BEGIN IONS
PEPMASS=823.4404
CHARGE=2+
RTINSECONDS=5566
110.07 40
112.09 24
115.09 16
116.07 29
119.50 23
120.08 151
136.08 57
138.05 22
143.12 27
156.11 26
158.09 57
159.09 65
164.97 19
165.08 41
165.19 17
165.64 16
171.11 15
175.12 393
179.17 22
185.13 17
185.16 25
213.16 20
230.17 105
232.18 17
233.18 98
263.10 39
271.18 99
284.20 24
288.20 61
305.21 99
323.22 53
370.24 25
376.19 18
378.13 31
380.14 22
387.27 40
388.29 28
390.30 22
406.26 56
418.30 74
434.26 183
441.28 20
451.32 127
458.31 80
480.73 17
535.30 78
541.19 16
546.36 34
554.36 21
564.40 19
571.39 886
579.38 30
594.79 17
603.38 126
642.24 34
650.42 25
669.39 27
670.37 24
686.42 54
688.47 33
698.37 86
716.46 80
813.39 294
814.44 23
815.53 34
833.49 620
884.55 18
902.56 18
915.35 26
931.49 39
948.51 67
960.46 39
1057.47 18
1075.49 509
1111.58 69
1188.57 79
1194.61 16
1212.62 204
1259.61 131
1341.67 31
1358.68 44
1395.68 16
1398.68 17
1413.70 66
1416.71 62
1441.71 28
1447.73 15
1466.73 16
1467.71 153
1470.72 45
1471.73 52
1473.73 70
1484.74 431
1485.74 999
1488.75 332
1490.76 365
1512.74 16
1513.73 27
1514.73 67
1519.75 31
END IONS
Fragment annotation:
m/z 112.09: imm. R-NH3
m/z 120.08: imm. F
m/z 136.08: imm. Y
m/z 143.12: internal AV-CO
m/z 158.09: y1-NH3
m/z 171.11: internal AV
m/z 175.12: y1
m/z 185.13: internal IA
m/z 185.16: internal VL-CO
m/z 213.16: internal VL
m/z 263.10: internal DF
m/z 271.18: y2-NH3
m/z 284.20: internal IAV
m/z 288.20: y2
m/z 305.21: cleaved tag
m/z 370.24: y3-NH3
m/z 376.19: internal FDI
m/z 378.13: internal DFD
m/z 380.14: internal TYD
m/z 387.27: y3
m/z 406.26: a1
m/z 434.26: b1
m/z 441.28: y4-NH3
m/z 458.31: y4
m/z 535.30: b2
m/z 541.19: internal YDFD
m/z 554.36: y5-NH3
m/z 571.39: y5
m/z 669.39: y6-NH3
m/z 670.37: a3
m/z 686.42: y6
m/z 698.37: b3
m/z 813.39: b4
m/z 814.44: precursor-H2O++
m/z 833.49: y7
m/z 931.49: y8-NH3
m/z 948.51: y8
m/z 960.46: b5
m/z 1057.47: b6-H2O
m/z 1075.49: b6
m/z 1111.58: y9
m/z 1188.57: b7
m/z 1194.61: y10-H2O
m/z 1212.62: y10
m/z 1259.61: b8
m/z 1358.68: b9
Putative peptide: (tmtpro)-ETYDFDIAVLR, 99%
Calculated monoisotopic mass: 1644.8684 Da
Mass error: -1.3 ppm
Matched intensity: 54%
Protein match: Coagulation factor X (F10, P00742)
Organism: Homo sapiens
Order taken from the database: none

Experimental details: Species of origin: Homo sapiens. The peptides come from proteins digested with trypsin. The instrument was Orbitrap Exploris 480, and the fragmentation method was HCD.